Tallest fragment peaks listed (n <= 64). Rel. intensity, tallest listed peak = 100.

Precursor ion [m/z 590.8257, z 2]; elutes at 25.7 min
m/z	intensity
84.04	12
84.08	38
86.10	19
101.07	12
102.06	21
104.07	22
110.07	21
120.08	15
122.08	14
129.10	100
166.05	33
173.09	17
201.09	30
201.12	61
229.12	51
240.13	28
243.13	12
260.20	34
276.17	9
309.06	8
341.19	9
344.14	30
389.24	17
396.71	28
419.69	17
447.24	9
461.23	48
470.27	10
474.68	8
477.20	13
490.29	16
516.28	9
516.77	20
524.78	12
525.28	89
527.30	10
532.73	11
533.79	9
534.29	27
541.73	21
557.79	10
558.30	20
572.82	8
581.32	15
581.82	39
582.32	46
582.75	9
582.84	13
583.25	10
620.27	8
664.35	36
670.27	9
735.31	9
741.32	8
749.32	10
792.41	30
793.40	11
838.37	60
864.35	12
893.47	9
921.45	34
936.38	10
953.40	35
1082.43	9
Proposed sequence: REALGHQEKL, 99%
Modifications: none | Formula: C50H85N17O16 | Error: +0.7 ppm | Backbone bonds with an ion: 6 of 9 | Organism: Homo sapiens
Assigned peaks:
84.04: imm(E-H2O)
84.08: imm(K-NH3)
86.10: imm(L/I)
101.07: imm(Q)
102.06: imm(E)
110.07: imm(H)
260.20: y(2)
389.24: y(3)
396.71: b(7)++
461.23: b(8)++
470.27: b(4)
516.77: b(9)-NH3++
525.28: b(9)++
527.30: b(5)
581.82: precursor-H2O++
582.32: precursor-H2O++ iso1
664.35: b(6)
792.41: b(7)
921.45: b(8)

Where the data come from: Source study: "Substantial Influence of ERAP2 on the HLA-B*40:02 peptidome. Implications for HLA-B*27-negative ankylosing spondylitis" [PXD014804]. The sample analysed here came from Homo sapiens. Sample conditions: strain: HMy2.C1R transfected with HLA-B*40:02; material: B lymphoblastoid cells; extract: HLA class I-bound peptides (W6/32 immunoaffinity, acid elution). Peptides analyzed as is, no protease digest. Fragmentation by HCD; spectra measured on Q Exactive.